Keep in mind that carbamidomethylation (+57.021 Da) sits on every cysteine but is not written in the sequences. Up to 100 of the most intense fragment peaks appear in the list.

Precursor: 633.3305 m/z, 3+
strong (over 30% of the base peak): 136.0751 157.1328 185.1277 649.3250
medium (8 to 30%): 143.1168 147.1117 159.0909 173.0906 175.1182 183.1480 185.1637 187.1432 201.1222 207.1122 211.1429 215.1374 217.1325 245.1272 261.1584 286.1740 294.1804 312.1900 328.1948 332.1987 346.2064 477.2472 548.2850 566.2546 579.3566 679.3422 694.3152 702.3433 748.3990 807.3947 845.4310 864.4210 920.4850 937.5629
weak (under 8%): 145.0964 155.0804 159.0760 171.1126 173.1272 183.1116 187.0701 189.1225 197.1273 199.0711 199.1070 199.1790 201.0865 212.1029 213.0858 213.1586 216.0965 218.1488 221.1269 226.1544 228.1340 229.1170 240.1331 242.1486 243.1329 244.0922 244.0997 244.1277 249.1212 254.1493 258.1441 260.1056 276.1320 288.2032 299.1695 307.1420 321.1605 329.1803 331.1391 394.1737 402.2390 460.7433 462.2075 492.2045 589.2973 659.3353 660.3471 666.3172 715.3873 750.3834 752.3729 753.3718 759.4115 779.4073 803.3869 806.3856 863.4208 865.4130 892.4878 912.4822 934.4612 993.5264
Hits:
1. ALTPLTFQDYVTAMQAK: 0.99
PTMs: none
Calculated monoisotopic mass: 1896.9655 Da
Precursor mass error: +2.2 ppm
Bond coverage: 9 of 16
Peak identities: immonium Y = 136.08, y6 = 649.33, b2 = 185.13, a2 = 157.13, y7 = 748.40, y1 = 147.11, y4 = 477.25, y5 = 548.29, y2-NH3 = 201.12, internal PLTFQD = 702.34, internal LTP = 312.19, b3 = 286.17, internal LTP-H2O = 294.18, y3-H2O = 328.19, y3 = 346.21, y3-NH3 = 329.18, y2 = 218.15, internal AMQ = 331.14, internal TFQD = 492.20

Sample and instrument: The sample was prepared from Phaeodactylum tricornutum. The sample: material: cells. Enzyme: trypsin. MS used: Q Exactive Plus.